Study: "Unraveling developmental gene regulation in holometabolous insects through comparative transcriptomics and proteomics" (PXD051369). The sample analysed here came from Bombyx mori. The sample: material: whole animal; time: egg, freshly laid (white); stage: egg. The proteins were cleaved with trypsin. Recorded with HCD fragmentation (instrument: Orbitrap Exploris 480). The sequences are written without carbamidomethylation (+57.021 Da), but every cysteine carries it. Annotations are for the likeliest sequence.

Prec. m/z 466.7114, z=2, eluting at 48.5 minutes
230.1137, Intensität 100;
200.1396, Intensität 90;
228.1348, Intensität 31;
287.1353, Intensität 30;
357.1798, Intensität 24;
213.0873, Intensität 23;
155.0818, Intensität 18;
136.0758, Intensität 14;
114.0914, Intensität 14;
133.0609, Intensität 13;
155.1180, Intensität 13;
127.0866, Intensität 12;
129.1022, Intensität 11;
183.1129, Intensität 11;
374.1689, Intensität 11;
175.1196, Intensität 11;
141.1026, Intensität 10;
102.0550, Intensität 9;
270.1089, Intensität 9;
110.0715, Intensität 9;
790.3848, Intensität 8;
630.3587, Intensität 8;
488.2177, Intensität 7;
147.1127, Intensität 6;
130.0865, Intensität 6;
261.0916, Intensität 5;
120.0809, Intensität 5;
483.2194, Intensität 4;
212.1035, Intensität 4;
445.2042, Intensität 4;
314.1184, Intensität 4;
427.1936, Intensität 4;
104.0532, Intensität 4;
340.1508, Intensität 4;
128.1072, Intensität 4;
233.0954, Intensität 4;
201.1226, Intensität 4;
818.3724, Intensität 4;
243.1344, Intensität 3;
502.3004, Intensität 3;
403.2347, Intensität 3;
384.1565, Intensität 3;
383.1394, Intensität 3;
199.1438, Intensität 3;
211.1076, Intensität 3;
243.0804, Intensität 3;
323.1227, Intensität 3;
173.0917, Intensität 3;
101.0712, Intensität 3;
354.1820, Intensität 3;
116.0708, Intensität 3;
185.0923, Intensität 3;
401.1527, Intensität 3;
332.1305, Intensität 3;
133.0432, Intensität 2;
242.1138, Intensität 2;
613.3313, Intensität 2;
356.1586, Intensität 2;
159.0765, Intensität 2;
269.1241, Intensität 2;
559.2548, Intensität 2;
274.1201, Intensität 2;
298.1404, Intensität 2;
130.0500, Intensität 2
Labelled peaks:
m/z 133.0609: y1
m/z 230.1137: y2
m/z 287.1353: y3
m/z 374.1689: y4
m/z 445.2042: y5
m/z 818.3724: y8
m/z 228.1348: b2
m/z 357.1798: b3
m/z 488.2177: b4
m/z 559.2548: b5
m/z 212.1035: y2-18
m/z 213.0873: y2-17
m/z 269.1241: y3-18
m/z 270.1089: y3-17
m/z 356.1586: y4-18
m/z 427.1936: y5-18
m/z 211.1076: b2-17
m/z 340.1508: b3-17
m/z 200.1396: a2
m/z 127.0866: internal-GP-28
m/z 155.0818: internal-GP
m/z 159.0765: internal-AS
m/z 233.0954: internal-EM-28
m/z 242.1138: internal-SGP
m/z 243.0804: internal-EM-18
m/z 243.1344: internal-IE
m/z 261.0916: internal-EM
m/z 314.1184: internal-EMA-18
m/z 332.1305: internal-EMA
m/z 102.0550: Imm-E
m/z 104.0532: Imm-M
Interpretation: NIEMASGPN - 0.99
Formula: C37H61N11O15S
Monoisotopic mass: 931.4069 Da
Error: +1.4 ppm
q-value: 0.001
Source protein: Egg-specific protein (693022, Q17219)
Residues: 133-141
Protein's organism: Bombyx mori
Neutral mass: 931.408 Da